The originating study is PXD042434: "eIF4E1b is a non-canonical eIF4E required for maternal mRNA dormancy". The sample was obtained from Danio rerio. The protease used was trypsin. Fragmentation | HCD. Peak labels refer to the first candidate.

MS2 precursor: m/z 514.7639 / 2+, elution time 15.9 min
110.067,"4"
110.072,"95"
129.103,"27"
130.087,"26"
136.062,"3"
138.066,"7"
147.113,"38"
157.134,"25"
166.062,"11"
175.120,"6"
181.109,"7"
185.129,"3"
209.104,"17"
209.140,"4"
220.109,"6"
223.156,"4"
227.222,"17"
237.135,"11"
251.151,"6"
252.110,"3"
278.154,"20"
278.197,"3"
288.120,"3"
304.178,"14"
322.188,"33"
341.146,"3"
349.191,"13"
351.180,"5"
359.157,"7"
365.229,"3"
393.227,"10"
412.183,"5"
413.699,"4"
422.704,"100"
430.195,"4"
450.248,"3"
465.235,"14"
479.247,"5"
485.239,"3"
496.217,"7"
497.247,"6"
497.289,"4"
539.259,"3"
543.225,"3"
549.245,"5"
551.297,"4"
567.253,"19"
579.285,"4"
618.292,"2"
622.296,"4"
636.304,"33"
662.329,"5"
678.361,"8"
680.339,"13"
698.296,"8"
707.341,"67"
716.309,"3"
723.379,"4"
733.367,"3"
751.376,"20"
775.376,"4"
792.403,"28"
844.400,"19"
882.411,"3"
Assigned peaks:
- y1 +K, 147.113
- y2 +M, 278.154
- y3 +A, 349.191
- y5 +TE, 579.285
- y6 +G, 636.304
- y7 +A, 707.341
- y8 +H, 844.400
- y8++, 422.704
- y9++ +L, 479.247
- b2 +AL, 185.129
- b3 +H, 322.188
- b4 +A, 393.227
- b5 +G, 450.248
- b6 +T, 551.297
- b7 +E, 680.339
- b8 +A, 751.376
- b9 +M, 882.411
- y1-H2O, 129.103
- y1-NH3, 130.087
- y6-H2O, 618.292
- y8-H2O++, 413.699
- b3-H2O, 304.178
- b7-H2O, 662.329
- b8-H2O, 733.367
- a2, 157.134
- a4, 365.229
- a8, 723.379
- int(HA-CO), 181.109
- int(HA), 209.104
- int(LH-CO), 223.156
- int(LH), 251.151
- int(GTE), 288.120
- int(AGTE), 359.157
- imm H, 110.072
Sequence: ALHAGTEAMK
P(correct): 0.99
Competing matches: nothing close
Molecular formula: C43H73N13O14S
Theoretical neutral mass: 1027.5121 Da
Share of listed intensity explained: 75%
Bond coverage: 9 of 9
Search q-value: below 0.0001
Order taken from the database: none